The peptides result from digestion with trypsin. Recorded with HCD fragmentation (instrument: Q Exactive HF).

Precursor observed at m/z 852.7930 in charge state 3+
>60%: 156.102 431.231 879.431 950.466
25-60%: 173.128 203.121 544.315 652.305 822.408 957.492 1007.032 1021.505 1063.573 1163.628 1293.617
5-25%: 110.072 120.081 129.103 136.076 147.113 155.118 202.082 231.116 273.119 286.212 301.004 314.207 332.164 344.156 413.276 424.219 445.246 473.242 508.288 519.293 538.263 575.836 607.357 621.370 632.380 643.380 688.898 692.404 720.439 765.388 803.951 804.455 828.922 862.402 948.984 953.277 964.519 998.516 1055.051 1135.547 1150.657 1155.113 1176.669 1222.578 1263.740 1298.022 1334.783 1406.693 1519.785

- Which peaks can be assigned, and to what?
    147.113 y1 +K
  424.219 y3 +NY
  538.263 y4 +N
  652.305 y5 +N
  765.388 y6 +L
  822.408 y7 +G
  879.431 y8 +G
  950.466 y9 +A
  1021.505 y10 +A
  1135.547 y11 +N
  1222.578 y12 +S
  1293.617 y13 +A
  1406.693 y14 +L
  1519.785 y15 +L
  828.922 y16 2+ +H
  957.492 y19 2+ +GVT
  1007.032 y20 2+ +V
  1063.573 y21 2+ +L
  1163.628 y22 2+ +K[Lactyl]
  231.116 b2 +VM
  431.231 b3 +K[Lactyl]
  544.315 b4 +L
  643.380 b5 +V
  519.293 b9 2+
  1150.657 b10 +L
  575.836 b10 2+
  1263.740 b11 +L
  632.380 b11 2+
  1334.783 b12 +A
  803.951 b15 2+ +SNA
  129.103 y1-H2O
  862.402 y8-NH3
  948.984 y19-NH3 2+
  998.516 y20-NH3 2+
  1055.051 y21-NH3 2+
  1155.113 y22-NH3 2+
  203.121 a2
  202.082 int. SN
  273.119 int. ASN
  286.212 int. K[Lactyl]L-CO
  314.207 int. K[Lactyl]L
  332.164 int. MK[Lactyl]
  344.156 int. ASNA
  413.276 int. K[Lactyl]LV
  445.246 int. MK[Lactyl]L
  110.072 imm. H
  136.076 imm. Y
  804.455 b15 2+ 13C

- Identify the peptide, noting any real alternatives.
  1. VMK[Lactyl]LVGVTHLLASNAAGGLNNNYK (confidence 90%)

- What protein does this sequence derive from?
  Purine nucleoside phosphorylase (LOC113207649, A0A9C6U2A8, Frankliniella occidentalis), residues 194 to 217 (not unique: other genes encoding it, 1).